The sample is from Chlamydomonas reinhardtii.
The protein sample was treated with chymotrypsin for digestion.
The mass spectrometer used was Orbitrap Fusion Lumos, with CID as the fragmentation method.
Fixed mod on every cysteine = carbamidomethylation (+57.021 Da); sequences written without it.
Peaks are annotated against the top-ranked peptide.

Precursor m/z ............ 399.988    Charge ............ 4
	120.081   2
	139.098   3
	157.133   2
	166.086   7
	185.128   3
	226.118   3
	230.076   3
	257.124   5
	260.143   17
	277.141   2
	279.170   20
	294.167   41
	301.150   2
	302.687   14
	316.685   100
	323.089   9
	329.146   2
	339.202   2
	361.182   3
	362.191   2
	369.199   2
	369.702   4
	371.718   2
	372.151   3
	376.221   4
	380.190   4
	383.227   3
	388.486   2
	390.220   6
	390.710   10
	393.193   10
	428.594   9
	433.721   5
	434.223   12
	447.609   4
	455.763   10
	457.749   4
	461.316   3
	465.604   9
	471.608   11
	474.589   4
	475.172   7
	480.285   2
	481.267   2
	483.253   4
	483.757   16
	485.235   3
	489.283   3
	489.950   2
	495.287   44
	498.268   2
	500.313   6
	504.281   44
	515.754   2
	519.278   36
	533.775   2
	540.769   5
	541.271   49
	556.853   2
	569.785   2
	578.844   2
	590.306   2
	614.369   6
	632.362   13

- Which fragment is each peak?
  {"a2": 157.133, "b2": 185.128, "y2": 257.124, "y13++++": 371.718, "y3": 372.151, "y11+++": 428.594, "b12+++": 447.609, "y8++": 457.749, "y12+++": 471.608, "y4": 485.235, "y13+++": 495.287, "b9++": 500.313, "b10++": 556.853}

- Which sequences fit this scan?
  * IAEKKITSKLLDTH - 99%